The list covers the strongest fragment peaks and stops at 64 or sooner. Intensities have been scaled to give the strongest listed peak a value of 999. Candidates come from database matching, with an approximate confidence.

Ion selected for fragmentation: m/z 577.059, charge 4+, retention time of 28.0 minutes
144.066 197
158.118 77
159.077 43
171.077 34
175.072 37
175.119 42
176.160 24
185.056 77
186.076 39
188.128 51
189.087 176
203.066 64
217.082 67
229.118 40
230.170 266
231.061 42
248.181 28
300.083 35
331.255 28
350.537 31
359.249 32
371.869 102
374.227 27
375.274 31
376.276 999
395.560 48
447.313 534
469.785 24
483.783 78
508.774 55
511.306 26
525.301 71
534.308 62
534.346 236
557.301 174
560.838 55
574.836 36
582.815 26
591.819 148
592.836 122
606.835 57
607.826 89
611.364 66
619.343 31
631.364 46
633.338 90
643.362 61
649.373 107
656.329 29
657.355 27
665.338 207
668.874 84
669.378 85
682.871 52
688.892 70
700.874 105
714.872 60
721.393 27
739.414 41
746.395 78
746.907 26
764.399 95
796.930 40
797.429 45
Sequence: DTPPK(+229.16)REEM(+15.99)VLDDSAK(+229.16) 0.98
Chemical formula: C92[13C]8H167N23[15N]2O34S | Matched intensity: 58% | Backbone bonds with an ion: 9 of 15 | Source protein: Sarcoplasmic/endoplasmic reticulum calcium ATPase 1 (Atp2a1, Q8R429) | Location: 568-583 | Taxon: Mus musculus | Measured neutral mass: 2304.207 Da | Order not fixed by the main ion series: D1-T2, P3-E8
Peak labels:
- internal-SA, 159.08
- internal-DS-CO, 175.07
- internal-DS-H2O, 185.06
- a2+, 189.09
- internal-DS, 203.07
- b2+, 217.08
- internal-LD, 229.12
- whole tag, 230.17
- internal-DD, 231.06
- y1-NH3+, 359.25
- y1+, 376.28
- y2+, 447.31
- y3+, 534.35
- b8-H2O++, 582.82
- b8++, 591.82
- y4-H2O+, 631.36
- y4+, 649.37
- b9-H2O++, 656.33
- b9++, 665.34
- b10++, 714.87
- y5-H2O+, 746.40
- y5+, 764.40

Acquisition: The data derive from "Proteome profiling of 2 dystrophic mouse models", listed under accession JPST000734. The sample originates from Mus musculus. Conditions of this sample: strain: C57BL/6 background; material: tibialis anterior muscle; health: mixed: healthy and Duchenne muscular dystrophy models; time: 16 weeks of age; multiplexed genotypes: wild type, mdx, mdx52 (3 mice each); fraction: IEF fraction 36. The digestion used trypsin. Instrument: Q Exactive, HCD.